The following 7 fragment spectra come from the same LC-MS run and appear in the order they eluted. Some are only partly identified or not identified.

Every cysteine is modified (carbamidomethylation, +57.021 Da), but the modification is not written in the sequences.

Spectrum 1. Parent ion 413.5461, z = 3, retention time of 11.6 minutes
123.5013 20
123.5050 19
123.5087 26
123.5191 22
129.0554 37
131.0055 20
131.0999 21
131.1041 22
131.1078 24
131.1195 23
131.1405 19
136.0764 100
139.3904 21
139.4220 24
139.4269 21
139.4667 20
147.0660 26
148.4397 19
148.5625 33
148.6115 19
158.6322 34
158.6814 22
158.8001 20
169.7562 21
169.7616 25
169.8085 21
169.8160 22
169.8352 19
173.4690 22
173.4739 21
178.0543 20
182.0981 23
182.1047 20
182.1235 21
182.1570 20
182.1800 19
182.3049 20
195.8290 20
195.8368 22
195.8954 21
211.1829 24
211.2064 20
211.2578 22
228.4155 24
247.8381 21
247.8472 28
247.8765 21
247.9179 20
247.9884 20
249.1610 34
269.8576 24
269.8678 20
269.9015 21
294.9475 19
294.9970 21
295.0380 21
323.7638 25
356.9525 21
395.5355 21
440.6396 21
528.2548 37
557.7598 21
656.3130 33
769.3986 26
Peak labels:
- y4, 528.25
- y5 +Q, 656.31
- y6 +I, 769.40
Ranking:
  VNQQIQHSER - 65%

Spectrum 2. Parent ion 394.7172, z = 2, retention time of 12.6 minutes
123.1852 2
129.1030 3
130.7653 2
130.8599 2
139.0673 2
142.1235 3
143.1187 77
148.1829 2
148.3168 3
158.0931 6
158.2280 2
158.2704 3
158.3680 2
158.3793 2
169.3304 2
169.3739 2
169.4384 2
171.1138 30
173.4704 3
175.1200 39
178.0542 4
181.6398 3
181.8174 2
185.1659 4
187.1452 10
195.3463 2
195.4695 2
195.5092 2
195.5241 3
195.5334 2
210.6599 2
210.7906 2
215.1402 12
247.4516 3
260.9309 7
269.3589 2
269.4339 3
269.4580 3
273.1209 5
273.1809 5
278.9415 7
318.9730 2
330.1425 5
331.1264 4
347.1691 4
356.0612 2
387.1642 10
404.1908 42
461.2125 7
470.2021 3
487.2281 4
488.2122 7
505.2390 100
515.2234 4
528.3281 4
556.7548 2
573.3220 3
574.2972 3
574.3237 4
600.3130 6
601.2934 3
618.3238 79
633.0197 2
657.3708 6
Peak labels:
- y1 +R, 175.12
- y3 +GD, 347.17
- y4 +G, 404.19
- y5 +T, 505.24
- y6 +I, 618.32
- b2 +AV, 171.11
- y1-NH3, 158.09
- y2-NH3, 273.12
- y3-NH3, 330.14
- y4-NH3, 387.16
- y5-H2O, 487.23
- y5-NH3, 488.21
- y6-H2O, 600.31
- y6-NH3, 601.29
- a2, 143.12
- IT-CO internal, 187.15
- IT internal, 215.14
- TGGD internal, 331.13
Ranking:
  AVITGGDR - 95%

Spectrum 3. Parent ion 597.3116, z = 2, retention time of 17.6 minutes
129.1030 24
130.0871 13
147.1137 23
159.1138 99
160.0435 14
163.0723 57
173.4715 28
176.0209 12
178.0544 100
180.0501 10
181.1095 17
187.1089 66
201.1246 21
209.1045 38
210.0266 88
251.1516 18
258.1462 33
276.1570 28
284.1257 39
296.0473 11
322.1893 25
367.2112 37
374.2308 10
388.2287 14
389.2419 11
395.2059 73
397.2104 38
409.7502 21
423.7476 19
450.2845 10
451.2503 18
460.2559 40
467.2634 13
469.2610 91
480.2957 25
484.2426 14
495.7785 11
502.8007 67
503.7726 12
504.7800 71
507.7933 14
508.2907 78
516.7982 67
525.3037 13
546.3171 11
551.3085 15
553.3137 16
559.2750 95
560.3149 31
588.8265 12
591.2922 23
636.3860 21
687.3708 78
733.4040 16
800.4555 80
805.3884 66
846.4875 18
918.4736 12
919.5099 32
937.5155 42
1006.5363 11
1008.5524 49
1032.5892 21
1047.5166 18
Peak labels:
- y1 +K, 147.11
- y2 +E, 276.16
- y3 +I, 389.24
- b5, 591.29
- b7 +VD, 805.39
- b8 +I, 918.47
- b9 +E, 1047.52
- y1-H2O, 129.10
- y1-NH3, 130.09
- y2-H2O, 258.15
Ranking:
  RVGYDVDIEK - 75%

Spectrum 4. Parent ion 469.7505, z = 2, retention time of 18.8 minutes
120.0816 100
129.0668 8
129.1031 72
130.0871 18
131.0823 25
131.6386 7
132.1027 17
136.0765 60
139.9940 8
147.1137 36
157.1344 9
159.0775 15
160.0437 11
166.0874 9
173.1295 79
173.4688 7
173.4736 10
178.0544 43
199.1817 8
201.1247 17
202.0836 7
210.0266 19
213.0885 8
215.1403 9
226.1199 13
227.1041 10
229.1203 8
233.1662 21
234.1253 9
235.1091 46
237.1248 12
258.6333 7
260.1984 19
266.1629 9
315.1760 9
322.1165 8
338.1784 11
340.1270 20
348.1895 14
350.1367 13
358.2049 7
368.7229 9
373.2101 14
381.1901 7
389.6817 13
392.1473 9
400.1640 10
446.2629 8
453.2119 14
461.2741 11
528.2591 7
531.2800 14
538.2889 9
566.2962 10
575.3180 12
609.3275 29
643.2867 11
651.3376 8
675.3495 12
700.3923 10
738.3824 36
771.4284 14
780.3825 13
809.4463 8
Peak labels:
- y1 +K, 147.11
- y4 +GGS, 348.19
- y5 +L, 461.27
- y6 +N, 575.32
- y7 +Y, 738.38
- b2 +SL, 201.12
- y1-H2O, 129.10
- y1-NH3, 130.09
- y4-NH3(2+), 166.09
- a2, 173.13
- GGS internal, 202.08
- Imm-Y, 136.08
Ranking:
  SLYNLGGSK - 90%

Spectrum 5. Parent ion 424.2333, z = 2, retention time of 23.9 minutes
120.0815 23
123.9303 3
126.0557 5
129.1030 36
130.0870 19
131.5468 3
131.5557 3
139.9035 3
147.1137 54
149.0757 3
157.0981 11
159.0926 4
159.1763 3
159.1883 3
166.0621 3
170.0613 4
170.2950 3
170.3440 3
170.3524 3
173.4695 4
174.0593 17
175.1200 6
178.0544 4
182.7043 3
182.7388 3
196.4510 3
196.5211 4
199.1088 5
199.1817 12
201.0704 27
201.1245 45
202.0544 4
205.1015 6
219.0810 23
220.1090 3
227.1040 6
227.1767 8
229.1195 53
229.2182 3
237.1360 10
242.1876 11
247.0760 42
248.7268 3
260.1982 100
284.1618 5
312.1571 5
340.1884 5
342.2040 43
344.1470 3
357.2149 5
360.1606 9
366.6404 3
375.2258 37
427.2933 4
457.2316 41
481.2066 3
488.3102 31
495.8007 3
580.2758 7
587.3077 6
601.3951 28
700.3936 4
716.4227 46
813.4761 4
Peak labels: none
Ranking: unknown

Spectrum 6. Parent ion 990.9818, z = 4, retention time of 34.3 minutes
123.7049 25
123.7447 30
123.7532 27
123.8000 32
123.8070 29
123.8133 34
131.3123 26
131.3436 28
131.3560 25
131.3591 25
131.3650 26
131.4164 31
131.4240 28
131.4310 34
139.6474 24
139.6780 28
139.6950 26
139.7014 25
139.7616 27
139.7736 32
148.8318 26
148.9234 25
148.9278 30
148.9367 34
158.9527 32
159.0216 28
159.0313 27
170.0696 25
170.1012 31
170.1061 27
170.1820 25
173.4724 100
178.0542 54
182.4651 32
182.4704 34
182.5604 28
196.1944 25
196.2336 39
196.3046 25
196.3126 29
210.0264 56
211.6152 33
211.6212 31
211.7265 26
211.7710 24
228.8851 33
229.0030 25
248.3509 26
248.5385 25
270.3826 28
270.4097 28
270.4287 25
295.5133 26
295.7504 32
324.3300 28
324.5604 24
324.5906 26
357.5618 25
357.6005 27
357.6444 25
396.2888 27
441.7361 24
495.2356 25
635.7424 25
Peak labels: none
Ranking: not identified

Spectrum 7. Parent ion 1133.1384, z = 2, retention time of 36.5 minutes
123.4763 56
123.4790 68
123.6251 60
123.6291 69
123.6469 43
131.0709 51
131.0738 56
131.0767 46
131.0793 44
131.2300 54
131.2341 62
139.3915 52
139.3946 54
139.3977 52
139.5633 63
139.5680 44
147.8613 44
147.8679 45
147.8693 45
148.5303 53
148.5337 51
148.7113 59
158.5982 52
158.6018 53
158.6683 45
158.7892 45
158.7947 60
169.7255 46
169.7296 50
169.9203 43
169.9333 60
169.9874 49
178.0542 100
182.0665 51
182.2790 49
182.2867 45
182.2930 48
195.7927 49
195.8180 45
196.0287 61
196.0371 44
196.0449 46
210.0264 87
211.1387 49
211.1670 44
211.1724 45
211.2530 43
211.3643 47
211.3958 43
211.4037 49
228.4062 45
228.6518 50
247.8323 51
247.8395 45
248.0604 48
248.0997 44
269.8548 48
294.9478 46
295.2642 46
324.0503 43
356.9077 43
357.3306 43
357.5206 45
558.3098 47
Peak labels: none
Ranking: unidentified

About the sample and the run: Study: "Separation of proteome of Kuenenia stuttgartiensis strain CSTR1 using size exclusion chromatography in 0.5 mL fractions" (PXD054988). The sample was prepared from Candidatus Kuenenia stuttgartensis. Sample conditions: run type: fraction series; strain: CSTR1; material: cell extract; extract: size exclusion fraction F17 (0.5 mL); fraction: F17. The peptides come from proteins digested with trypsin. Spectra from Orbitrap Fusion, fragmentation method HCD.